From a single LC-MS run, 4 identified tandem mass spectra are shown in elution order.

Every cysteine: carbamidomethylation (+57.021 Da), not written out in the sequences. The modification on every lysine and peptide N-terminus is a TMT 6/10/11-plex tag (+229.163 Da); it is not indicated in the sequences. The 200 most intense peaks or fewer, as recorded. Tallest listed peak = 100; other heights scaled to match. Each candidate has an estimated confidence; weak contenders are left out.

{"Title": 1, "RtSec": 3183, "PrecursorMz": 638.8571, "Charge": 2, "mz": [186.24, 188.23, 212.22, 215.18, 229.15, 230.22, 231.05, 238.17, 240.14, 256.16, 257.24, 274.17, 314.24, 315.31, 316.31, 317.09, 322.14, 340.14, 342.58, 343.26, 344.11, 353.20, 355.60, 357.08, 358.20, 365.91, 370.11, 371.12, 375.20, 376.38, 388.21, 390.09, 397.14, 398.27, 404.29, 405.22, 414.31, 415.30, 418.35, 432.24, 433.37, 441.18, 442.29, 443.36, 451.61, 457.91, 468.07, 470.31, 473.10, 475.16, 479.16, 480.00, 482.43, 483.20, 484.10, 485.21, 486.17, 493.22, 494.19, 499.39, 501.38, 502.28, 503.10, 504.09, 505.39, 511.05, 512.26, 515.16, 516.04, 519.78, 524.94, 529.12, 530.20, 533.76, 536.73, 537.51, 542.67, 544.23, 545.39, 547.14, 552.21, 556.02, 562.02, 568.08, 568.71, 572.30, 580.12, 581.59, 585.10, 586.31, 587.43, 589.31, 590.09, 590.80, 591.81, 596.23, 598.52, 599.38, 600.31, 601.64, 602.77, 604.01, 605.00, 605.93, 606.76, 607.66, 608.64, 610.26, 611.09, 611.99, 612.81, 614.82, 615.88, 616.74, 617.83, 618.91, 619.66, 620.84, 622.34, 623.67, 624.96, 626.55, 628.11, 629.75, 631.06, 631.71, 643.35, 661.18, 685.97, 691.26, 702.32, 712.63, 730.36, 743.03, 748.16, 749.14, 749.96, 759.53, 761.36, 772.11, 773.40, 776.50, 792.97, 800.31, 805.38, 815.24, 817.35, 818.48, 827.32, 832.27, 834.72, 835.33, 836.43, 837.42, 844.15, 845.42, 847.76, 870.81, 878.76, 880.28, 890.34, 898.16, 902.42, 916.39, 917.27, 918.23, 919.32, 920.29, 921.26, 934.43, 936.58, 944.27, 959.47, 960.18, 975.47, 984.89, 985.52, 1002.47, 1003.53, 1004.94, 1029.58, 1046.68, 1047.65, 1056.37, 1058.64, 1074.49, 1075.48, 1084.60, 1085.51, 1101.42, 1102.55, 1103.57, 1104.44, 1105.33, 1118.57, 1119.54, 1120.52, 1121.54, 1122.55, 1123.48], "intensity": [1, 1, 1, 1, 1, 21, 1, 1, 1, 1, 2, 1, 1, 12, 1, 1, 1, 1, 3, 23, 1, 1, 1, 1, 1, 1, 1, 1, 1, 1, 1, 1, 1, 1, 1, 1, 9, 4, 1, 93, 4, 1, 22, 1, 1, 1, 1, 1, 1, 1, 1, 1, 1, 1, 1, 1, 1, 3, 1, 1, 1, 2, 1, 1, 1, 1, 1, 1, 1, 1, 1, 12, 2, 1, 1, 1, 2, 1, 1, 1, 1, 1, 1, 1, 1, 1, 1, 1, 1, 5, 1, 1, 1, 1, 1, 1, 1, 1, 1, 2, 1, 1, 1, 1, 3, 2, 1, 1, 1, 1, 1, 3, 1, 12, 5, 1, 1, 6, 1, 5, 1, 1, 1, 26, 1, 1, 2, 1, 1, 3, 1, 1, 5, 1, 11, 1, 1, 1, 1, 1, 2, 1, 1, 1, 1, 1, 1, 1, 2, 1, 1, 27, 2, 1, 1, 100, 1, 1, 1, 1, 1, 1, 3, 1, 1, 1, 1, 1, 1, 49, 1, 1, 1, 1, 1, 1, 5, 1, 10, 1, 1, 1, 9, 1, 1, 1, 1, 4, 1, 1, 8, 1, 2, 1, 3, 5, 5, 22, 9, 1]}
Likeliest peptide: IVSGGSDGTVR [near certain, 99%]
PTMs: only the fixed ones; Error: +0.8 ppm; Protein: WD40 repeat-containing protein SMU1 (PAPYR_6118, A0ABQ8UKC7)
Ion assignments: {"257.24": "y2-NH3", "315.31": "a1", "343.26": "b1", "414.31": "a2", "432.24": "y4", "433.37": "y4 M+1", "442.29": "b2", "443.36": "b2 M+1", "529.12": "b3 or y5-H2O", "586.31": "b4", "587.43": "b4 M+1", "629.75": "prec-H2O(2+)", "643.35": "b5", "691.26": "y7", "748.16": "y8", "749.14": "y8 M+1", "835.33": "y9", "836.43": "y9 M+1", "845.42": "b7", "902.42": "b8", "934.43": "y10", "985.52": "b9-H2O", "1003.53": "b9", "1084.60": "b10-H2O", "1085.51": "b10-H2O M+1", "1102.55": "b10", "1103.57": "b10 M+1"}

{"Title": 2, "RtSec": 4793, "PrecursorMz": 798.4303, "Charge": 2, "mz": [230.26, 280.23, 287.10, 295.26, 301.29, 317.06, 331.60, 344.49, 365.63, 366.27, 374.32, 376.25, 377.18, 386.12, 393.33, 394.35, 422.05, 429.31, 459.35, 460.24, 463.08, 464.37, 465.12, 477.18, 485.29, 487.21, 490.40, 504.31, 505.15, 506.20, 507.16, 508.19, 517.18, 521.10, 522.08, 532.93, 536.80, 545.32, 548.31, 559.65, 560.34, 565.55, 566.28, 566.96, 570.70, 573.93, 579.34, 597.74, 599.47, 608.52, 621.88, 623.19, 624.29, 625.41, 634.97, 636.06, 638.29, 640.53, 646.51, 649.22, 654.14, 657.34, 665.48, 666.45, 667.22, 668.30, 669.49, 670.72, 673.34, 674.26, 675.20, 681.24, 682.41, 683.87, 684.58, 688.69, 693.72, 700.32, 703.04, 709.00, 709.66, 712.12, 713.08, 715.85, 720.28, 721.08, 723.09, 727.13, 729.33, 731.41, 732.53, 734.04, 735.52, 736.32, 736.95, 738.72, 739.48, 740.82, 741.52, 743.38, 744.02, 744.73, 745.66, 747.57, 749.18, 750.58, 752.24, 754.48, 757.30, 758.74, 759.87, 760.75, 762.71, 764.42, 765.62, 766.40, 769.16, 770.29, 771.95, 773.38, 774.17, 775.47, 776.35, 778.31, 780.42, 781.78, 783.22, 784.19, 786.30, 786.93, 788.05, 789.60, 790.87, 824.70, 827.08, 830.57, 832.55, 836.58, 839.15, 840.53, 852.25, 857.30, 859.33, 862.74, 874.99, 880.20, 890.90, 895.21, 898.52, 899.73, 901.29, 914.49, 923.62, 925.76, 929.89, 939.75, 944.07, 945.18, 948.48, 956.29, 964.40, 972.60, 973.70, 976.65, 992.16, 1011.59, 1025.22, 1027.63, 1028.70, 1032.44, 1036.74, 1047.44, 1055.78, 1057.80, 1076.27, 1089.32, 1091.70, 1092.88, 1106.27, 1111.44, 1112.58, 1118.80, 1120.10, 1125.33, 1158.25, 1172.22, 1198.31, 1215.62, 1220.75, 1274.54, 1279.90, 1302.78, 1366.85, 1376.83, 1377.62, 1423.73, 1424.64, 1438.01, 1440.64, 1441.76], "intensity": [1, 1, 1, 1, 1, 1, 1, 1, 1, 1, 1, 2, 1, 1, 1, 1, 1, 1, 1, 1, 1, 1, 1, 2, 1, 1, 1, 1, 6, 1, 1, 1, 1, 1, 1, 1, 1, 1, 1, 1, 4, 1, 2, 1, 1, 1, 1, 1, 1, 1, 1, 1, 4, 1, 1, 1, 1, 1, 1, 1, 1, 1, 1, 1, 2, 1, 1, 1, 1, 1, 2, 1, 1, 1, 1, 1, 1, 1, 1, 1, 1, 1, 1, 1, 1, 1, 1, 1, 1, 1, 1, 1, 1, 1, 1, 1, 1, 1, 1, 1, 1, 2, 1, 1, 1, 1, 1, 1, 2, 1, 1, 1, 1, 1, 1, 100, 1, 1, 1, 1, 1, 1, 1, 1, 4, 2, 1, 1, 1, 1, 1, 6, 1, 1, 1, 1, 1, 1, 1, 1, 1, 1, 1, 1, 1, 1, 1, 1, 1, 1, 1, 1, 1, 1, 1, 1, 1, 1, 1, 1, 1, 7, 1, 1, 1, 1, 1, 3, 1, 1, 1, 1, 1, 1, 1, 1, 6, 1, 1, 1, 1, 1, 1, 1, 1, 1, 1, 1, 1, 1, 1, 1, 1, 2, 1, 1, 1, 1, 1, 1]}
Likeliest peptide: SGMPAALDM(ox)TK [near certain, 99%]
PTMs: oxidation on M9; Error: -0.2 ppm; Protein: E3 ubiquitin-protein ligase HERC2 (PAPYR_6903, A0ABQ8UH86)
Ion assignments: {"505.15": "b3", "506.20": "b3 M+1", "624.29": "y3", "625.41": "y3 M+1", "789.60": "prec-H2O(2+)", "972.60": "b8", "973.70": "b8 M+1", "1091.70": "y8", "1092.88": "y8 M+1"}

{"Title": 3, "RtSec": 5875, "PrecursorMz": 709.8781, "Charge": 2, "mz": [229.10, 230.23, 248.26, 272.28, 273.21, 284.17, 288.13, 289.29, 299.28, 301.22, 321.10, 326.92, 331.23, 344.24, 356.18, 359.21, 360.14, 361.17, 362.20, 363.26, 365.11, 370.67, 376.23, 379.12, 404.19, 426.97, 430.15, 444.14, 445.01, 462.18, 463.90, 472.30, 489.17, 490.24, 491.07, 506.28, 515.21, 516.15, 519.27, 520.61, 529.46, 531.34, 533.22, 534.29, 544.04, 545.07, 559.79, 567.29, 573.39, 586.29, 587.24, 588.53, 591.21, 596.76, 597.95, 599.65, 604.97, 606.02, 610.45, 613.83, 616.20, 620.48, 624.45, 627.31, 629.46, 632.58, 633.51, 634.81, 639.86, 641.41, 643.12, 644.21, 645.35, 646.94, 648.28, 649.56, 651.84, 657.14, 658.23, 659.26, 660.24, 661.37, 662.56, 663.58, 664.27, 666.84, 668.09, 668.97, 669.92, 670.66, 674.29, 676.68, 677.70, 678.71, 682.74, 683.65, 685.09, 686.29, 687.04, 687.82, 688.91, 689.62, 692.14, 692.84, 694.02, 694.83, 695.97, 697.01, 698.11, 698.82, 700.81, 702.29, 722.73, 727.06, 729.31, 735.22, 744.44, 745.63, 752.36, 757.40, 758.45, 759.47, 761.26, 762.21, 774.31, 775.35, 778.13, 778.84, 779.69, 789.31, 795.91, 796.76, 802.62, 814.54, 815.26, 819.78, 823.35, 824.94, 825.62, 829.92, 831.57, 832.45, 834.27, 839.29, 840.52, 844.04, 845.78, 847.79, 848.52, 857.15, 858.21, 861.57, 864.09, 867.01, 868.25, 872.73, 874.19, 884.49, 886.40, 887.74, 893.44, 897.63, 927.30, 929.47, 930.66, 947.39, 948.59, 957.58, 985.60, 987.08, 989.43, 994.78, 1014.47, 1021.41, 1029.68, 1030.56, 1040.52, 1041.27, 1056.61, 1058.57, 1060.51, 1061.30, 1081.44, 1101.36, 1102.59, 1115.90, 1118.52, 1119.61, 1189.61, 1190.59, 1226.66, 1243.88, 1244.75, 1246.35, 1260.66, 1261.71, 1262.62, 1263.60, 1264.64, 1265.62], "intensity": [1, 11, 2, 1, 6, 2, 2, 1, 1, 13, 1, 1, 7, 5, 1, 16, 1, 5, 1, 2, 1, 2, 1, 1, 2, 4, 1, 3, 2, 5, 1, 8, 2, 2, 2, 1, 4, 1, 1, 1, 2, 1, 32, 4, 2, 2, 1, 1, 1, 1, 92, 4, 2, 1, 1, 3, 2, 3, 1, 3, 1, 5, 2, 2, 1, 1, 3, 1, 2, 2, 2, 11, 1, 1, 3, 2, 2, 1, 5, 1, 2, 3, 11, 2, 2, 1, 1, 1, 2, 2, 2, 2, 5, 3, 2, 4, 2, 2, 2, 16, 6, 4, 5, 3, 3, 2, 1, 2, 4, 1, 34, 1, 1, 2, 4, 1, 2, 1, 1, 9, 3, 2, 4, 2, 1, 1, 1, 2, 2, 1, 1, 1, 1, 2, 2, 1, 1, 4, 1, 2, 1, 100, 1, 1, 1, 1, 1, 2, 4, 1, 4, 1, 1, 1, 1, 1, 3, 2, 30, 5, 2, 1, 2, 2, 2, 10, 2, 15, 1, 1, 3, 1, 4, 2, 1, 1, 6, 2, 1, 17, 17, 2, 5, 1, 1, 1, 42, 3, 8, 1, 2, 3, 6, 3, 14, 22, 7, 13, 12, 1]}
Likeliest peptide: EIDGIEATWR [near certain, 99%]
PTMs: only the fixed ones; Error: +0.9 ppm; Protein: Dynein-1-alpha heavy chain (PAPYR_6141, A0ABQ8UIC2)
Ion assignments: {"331.23": "a1", "344.24": "y2-NH3", "359.21": "b1", "360.14": "b1 M+1", "361.17": "y2", "362.20": "y2 M+1", "462.18": "y3", "472.30": "b2", "515.21": "y4-H2O", "516.15": "y4-H2O M+1", "533.22": "y4", "534.29": "y4 M+1", "587.24": "b3", "644.21": "b4 or y5-H2O", "700.81": "prec-H2O(2+)", "757.40": "b5", "832.45": "y7", "886.40": "b6", "947.39": "y8", "957.58": "b7", "1040.52": "b8-H2O", "1058.57": "b8", "1060.51": "y9", "1226.66": "b9-H2O", "1244.75": "b9"}

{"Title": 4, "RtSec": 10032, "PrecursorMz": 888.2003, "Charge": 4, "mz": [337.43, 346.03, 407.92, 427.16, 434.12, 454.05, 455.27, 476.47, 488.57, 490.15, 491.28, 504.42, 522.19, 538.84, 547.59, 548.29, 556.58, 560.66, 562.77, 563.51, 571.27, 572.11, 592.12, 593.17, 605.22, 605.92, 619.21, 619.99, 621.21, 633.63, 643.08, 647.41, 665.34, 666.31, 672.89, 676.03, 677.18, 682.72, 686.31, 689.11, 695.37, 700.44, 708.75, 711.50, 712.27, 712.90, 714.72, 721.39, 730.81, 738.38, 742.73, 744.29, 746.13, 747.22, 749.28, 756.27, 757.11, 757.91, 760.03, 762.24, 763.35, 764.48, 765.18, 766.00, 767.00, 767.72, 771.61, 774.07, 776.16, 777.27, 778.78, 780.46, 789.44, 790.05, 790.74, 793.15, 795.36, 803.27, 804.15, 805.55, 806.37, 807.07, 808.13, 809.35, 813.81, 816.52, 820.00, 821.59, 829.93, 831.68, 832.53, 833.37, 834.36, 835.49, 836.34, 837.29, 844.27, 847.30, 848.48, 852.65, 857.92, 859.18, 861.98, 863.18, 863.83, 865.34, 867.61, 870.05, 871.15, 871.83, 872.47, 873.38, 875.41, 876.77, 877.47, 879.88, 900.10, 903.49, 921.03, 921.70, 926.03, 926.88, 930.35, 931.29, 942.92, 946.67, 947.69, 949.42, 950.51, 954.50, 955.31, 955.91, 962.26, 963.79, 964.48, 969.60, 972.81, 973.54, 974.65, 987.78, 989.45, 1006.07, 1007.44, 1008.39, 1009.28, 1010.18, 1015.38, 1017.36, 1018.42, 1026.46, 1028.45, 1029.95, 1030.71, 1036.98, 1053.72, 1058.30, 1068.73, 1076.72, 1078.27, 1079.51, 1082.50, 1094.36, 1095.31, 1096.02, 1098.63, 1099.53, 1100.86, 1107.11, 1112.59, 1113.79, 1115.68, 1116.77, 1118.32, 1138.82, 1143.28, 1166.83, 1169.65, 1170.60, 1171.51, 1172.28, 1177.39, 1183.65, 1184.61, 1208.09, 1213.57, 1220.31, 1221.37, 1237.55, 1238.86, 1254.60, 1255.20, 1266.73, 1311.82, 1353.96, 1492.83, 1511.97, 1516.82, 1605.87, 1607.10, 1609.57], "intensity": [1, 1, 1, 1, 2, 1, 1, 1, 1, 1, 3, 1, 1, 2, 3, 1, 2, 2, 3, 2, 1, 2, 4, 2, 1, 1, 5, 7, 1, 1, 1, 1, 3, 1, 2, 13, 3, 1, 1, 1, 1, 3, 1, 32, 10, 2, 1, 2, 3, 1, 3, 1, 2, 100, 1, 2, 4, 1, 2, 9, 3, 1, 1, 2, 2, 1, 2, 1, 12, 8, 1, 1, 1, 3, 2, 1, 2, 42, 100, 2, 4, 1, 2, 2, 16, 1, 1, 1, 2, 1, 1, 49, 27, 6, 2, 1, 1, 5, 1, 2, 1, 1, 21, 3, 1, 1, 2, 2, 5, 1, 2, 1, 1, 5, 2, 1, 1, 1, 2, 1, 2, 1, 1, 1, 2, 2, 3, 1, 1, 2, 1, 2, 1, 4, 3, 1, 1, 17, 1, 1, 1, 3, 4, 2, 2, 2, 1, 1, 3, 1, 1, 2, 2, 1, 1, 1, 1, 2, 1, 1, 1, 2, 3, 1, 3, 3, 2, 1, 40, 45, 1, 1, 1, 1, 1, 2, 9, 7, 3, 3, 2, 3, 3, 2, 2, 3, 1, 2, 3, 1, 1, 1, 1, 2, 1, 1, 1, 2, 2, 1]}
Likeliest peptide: DLTAYCNGLLAAIPAPDPAAAAAPPAAPSTGPSGSS [very likely, 90%]
PTMs: only the fixed ones; Error: +1.7 ppm; Protein: DDRGK domain (PAPYR_3674, A0ABQ8UM71)
Ion assignments: {"434.12": "y5", "491.28": "y6", "592.12": "y7", "593.17": "y7 M+1", "676.03": "b10(2+)", "711.50": "b11(2+)", "776.16": "y9", "803.27": "b13(2+)", "847.30": "y10", "848.48": "y10 M+1", "1112.59": "y13", "1183.65": "y14"}

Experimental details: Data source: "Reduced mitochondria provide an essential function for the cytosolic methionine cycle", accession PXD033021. Source species: Paratrimastix pyriformis. Experimental condition: material: cells; tmt channels: differential centrifugation subcellular fractions (LOPIT). Protease for the digest: trypsin. MS/MS on Orbitrap Fusion, fragmentation by CID. MS2 resolution: low (0.5 m/z tolerance).